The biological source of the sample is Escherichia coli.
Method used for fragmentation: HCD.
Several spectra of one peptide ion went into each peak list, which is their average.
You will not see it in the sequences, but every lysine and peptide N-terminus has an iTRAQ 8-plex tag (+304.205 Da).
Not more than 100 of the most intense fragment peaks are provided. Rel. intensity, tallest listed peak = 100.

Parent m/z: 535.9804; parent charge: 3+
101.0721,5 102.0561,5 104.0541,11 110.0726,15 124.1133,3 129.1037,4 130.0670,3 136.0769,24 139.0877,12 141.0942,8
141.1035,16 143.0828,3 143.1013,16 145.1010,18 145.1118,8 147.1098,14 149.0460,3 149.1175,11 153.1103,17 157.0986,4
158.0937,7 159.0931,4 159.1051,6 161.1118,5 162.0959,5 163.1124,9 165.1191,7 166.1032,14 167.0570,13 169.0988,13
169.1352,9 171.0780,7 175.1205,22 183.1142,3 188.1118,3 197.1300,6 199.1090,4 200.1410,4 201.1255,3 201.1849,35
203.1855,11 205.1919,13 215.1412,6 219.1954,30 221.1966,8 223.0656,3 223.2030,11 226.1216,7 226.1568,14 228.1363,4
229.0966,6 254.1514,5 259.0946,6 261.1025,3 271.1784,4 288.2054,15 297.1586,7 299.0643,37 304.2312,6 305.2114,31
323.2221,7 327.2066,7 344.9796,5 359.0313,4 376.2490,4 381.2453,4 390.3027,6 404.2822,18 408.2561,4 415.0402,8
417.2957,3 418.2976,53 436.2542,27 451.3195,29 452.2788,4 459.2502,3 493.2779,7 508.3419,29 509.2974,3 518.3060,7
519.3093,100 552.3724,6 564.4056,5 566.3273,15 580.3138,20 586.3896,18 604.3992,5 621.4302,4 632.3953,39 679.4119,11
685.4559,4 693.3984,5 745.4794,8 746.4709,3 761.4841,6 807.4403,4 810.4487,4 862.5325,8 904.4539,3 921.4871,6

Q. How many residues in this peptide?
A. Peptide length = 11 residues.

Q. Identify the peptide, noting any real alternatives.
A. LPAVNNIYELR [0.99]

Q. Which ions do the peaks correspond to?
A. 102.0561 imm. E | 136.0769 imm. Y | 158.0937 y1-NH3 | 175.1205 y1 | 271.1784 y2-NH3 | 288.2054 y2 | 305.2114 tag ion | 390.3027 a1 | 418.2976 b1 | 580.3138 y4 | 586.3896 b3 | 685.4559 b4 | 693.3984 y5 | 807.4403 y6 | 904.4539 y7-NH3 | 921.4871 y7

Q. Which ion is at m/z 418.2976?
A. The ion observed at m/z 418.2976 is b1. It represents the first residue (L), charge 1+.